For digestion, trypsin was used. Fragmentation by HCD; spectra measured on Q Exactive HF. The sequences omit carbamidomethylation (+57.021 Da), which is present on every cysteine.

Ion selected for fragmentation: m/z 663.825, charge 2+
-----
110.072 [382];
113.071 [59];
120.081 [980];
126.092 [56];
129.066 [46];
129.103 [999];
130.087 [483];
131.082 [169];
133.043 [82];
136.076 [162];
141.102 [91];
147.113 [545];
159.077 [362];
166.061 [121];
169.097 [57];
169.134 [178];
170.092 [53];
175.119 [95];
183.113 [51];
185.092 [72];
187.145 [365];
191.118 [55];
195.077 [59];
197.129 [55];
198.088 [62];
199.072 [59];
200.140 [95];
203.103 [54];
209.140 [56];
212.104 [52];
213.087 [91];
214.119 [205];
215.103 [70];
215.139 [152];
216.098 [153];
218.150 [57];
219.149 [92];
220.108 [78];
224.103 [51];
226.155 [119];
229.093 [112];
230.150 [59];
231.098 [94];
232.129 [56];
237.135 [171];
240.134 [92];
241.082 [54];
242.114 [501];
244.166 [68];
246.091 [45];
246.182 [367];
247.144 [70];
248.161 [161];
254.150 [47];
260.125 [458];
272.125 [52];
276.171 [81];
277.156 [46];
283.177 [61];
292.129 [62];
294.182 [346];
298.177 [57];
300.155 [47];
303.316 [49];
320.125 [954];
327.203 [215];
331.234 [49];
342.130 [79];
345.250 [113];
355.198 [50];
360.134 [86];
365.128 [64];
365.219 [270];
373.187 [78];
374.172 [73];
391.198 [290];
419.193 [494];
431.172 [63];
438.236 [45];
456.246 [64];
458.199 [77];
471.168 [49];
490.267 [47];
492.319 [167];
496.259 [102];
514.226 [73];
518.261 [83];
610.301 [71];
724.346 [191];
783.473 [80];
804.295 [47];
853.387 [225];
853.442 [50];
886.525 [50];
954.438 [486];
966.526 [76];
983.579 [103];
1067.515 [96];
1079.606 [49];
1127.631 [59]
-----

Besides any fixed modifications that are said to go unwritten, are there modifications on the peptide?
No reportable modification.

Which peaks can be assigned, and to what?
120.08 [F immonium], 129.10 [y1-H2O], 130.09 [y1-NH3], 131.08 [a2], 147.11 [y1], 159.08 [b2], 232.13 [a3], 242.11 [b3-H2O], 260.13 [b3], 276.17 [y2-H2O], 277.16 [y2-NH3], 294.18 [y2], 355.20 [b4-H2O], 360.13 [int. NNM], 365.22 [y3], 431.17 [int. NNMA], 456.25 [b5-H2O], 496.26 [y4], 610.30 [y5], 724.35 [y6], 853.39 [y7], 954.44 [y8], 1067.52 [y9]

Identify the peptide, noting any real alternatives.
TGTLTENNMAFK (confidence 99%)

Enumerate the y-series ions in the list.
y1, y2, y3, y4, y5, y6, y7, y8 and y9.

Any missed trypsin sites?
No missed sites.

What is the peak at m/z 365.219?
Ion y3 is the peak at m/z 365.219: the last 3 residues (AFK), charge 1+.

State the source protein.
Phospholipid-transporting ATPase IH (Atp11a, P98197), residues 416 to 427 (shared; other genes: 1).